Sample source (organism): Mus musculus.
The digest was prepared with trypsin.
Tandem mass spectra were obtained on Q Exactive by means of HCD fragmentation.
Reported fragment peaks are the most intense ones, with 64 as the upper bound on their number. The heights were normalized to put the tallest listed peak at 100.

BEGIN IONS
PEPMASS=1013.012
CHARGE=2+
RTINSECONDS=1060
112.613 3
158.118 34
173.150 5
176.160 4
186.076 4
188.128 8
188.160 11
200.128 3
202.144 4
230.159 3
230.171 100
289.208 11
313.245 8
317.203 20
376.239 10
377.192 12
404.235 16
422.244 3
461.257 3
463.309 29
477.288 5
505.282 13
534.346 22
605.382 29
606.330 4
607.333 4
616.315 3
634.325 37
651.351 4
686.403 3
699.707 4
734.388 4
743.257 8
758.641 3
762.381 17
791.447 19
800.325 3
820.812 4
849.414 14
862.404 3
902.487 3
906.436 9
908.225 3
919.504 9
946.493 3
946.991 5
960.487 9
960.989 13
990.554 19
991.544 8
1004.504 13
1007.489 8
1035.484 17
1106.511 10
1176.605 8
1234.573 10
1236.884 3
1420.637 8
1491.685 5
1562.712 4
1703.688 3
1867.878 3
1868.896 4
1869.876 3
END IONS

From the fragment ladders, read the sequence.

The precursor, m/z 1013.012 with charge state 2+, has neutral mass 2024.009 Da.

Beginning at water plus a proton (19.018), read the y ions from the C-terminus:
y2 463.309: +444.291 = a gap (could be K(+229.16) + S, in either order)
y3 534.346: +71.037 = A
y4 605.382: +71.036 = A
y ion 791.447: +186.065 = a gap (could be W, or A + D, or E + G, in either order)
y ion 919.504: +128.057 = Q
y ion 1176.605: +257.101 = a gap (could be A + W, or C(+57.02) + P, or E + Q, in either order)
From the final y ion to the full peptide (MH+): 848.41 = residues not identified by this step

From a start of one proton (1.007), the b ions read from the N-terminal end:
b1 317.203: +316.196 = S with the terminal +229.16
b2 404.235: +87.032 = S
b3 505.282: +101.047 = T
b4 634.325: +129.043 = E
b5 762.381: +128.056 = Q
b6 849.414: +87.033 = S
b7 906.436: +57.022 = G
b8 1035.484: +129.048 = E
b9 1106.511: +71.027 = A
b10 1234.573: +128.062 = Q
b ion 1420.637: +186.064 = a gap (could be W, or A + D, or E + G, in either order)
b ion 1491.685: +71.048 = A
b ion 1562.712: +71.027 = A
From the last b ion up to MH+ less water: 444.29 = a gap (could be K(+229.16) + S, in either order)

From these steps alone: [TMT6plex]-SSTEQSGEAQ{186.064}AA{444.291}.

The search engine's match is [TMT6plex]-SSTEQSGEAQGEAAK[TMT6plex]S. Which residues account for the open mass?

The gap of 186.064 is GE, calculated 186.064.
The gap of 444.291 is K[TMT6plex]S, calculated 444.290.
The whole peptide comes to 2024.006 Da, against 2024.009 measured.

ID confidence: 0.99
Ion assignments: 230.171 (whole tag) | 289.208 (a1) | 317.203 (b1) | 376.239 (a2) | 404.235 (b2) | 463.309 (y2) | 477.288 (a3) | 505.282 (b3) | 534.346 (y3) | 605.382 (y4) | 606.330 (a4) | 616.315 (b4-H2O) | 634.325 (b4) | 734.388 (a5) | 762.381 (b5) | 791.447 (y6) | 849.414 (b6) | 902.487 (y7-NH3) | 906.436 (b7) | 919.504 (y7) | 960.487 (b15^2) | 960.989 (b15^2 isotope) | 1004.504 (prec-NH3^2) | 1007.489 (a8) | 1035.484 (b8) | 1106.511 (b9) | 1176.605 (y10) | 1234.573 (b10) | 1420.637 (b12) | 1491.685 (b13) | 1562.712 (b14)